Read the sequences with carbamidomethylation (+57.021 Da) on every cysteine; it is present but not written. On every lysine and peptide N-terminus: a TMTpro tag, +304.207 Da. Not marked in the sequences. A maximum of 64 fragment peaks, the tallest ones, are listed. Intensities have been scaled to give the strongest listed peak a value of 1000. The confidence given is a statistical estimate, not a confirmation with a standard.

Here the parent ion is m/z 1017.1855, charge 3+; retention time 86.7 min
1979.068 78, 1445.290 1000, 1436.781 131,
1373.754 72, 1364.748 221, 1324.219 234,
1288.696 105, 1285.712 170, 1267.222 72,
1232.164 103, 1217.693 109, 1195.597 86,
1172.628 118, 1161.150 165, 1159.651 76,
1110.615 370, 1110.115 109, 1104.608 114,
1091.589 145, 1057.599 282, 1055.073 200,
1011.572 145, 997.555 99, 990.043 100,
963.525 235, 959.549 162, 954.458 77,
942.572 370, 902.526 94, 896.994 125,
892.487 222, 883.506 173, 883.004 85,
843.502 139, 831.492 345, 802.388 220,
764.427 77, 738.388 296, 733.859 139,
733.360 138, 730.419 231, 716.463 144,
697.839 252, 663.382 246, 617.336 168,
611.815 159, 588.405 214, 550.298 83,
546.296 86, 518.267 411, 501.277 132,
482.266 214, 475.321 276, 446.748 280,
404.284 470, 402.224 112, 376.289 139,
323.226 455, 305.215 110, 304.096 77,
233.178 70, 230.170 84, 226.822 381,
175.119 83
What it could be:
  NMITGAAQMDGAILVVAATDGPM[Oxidation]PQTR (confidence 0.90)
Modified residues: oxidation on M23
Elemental formula: C122[13C]7H218N34[15N]2O42S3
Mass error: -0.7 ppm
Share of listed intensity explained: 16%
Peak annotations:
y(7)-CH4SO: 738.388
b(3): 663.382
b(7): 963.525
b(6): 892.487
y(7): 802.388
b(8): 1091.589
y(4): 501.277
tag ion: 305.215
y(1): 175.119
b(2): 550.298
b(4): 764.427
y(9)-CH4SO: 954.458

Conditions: Proteolysis: trypsin. MS/MS acquired on Orbitrap Fusion Lumos.